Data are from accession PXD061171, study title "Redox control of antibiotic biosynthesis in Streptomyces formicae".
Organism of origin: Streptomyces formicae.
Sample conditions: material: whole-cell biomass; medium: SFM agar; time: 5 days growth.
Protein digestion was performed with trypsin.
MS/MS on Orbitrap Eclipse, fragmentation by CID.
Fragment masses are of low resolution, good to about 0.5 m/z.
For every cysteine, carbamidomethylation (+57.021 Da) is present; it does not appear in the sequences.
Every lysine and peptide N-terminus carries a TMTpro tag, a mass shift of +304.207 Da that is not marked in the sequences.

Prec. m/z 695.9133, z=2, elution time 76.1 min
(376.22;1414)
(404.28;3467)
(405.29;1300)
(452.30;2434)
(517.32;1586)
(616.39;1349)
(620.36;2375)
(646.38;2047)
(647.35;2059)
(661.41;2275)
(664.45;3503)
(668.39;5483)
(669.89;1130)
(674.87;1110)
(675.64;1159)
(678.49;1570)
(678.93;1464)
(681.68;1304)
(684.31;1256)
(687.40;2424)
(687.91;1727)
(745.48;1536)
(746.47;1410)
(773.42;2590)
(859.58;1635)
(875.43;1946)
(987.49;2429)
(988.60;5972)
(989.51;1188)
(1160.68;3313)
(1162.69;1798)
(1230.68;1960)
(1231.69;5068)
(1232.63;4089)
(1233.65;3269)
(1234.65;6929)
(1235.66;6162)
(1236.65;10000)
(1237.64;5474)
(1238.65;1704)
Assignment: VIVELTAEGR, probability 90%
Monoisotopic mass: 1389.8152 Da
Mass error: -2.3 ppm
Protein: Transcriptional regulator, MarR family (KY5_3848c, A0A291QBI0)
Taxon: Streptomyces formicae
Neutral mass: 1389.812 Da
Order not shown by the fragments: L5-R10
Ions assigned:
  376.22 a1
  404.28 b1
  405.29 b1 M+1
  517.32 b2
  616.39 b3
  646.38 y6
  745.48 b4
  987.49 y9